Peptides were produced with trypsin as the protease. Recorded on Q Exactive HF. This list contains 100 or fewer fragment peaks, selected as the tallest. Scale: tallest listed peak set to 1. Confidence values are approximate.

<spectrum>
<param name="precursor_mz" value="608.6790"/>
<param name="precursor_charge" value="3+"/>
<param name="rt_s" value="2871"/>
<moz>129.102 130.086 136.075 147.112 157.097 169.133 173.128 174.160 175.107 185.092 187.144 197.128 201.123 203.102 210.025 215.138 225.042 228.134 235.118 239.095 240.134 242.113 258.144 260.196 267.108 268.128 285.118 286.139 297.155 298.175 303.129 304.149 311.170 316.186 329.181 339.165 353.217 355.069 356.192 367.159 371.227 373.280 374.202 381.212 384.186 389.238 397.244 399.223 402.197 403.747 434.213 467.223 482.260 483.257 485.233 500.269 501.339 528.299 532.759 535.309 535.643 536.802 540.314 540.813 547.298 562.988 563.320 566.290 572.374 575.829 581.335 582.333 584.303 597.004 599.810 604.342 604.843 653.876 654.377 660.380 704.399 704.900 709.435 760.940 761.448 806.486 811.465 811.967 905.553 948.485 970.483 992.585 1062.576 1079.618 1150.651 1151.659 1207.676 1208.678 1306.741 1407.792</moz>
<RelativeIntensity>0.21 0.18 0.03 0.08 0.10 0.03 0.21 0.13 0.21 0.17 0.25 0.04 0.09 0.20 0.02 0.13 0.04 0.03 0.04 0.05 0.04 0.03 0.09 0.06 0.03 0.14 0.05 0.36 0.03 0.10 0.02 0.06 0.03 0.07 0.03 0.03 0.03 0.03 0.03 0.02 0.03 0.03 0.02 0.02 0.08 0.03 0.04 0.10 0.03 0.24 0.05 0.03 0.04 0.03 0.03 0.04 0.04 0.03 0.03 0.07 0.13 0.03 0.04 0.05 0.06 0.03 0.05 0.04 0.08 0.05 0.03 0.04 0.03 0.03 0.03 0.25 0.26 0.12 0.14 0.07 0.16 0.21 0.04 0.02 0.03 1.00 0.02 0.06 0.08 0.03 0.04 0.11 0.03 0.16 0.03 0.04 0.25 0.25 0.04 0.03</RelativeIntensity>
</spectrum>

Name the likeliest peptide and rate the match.
TTTITVGASSVPHAQILK
How sure: 0.99

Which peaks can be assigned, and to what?
129.10 -> y1-H2O+; 130.09 -> y1-NH3+; 147.11 -> y1+; 157.10 -> int. VG; 169.13 -> int. VP-CO; 173.13 -> int. TV-CO; 175.11 -> a2+; 185.09 -> b2-H2O+; 187.14 -> y3++; 197.13 -> int. VP; 201.12 -> int. TV; 203.10 -> b2+; 215.14 -> int. TI; 228.13 -> int. VGA; 235.12 -> int. PH; 240.13 -> int. TVG-H2O; 258.14 -> int. TVG; 260.20 -> y2+; 286.14 -> b3-H2O+; 298.18 -> int. TTI-H2O; 303.13 -> int. GASS; 304.15 -> b3+; 316.19 -> int. TTI; 329.18 -> int. TVGA; 371.23 -> int. ITVG; 373.28 -> y3+; 399.22 -> b4-H2O+; 403.75 -> y7++; 434.21 -> int. PHAQ; 500.27 -> b5-H2O+; 501.34 -> y4+; 540.31 -> y10++; 540.81 -> y10++ isotope; 547.30 -> int. PHAQI; 572.37 -> y5+; 575.83 -> y11++; 604.34 -> y12++; 604.84 -> y12++ isotope; 653.88 -> y13++; 654.38 -> y13++ isotope; 660.38 -> int. PHAQIL; 704.40 -> y14++; 704.90 -> y14++ isotope; 709.44 -> y6+; 760.94 -> y15++; 761.45 -> y15++ isotope; 806.49 -> y7+; 811.47 -> y16++; 905.55 -> y8+; 992.59 -> y9+; 1079.62 -> y10+; 1150.65 -> y11+; 1151.66 -> y11+ isotope; 1207.68 -> y12+; 1208.68 -> y12+ isotope; 1306.74 -> y13+; 1407.79 -> y14+

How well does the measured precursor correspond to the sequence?
Expected m/z 608.6790; deviation -0.1 ppm.

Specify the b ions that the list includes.
b2 and b3.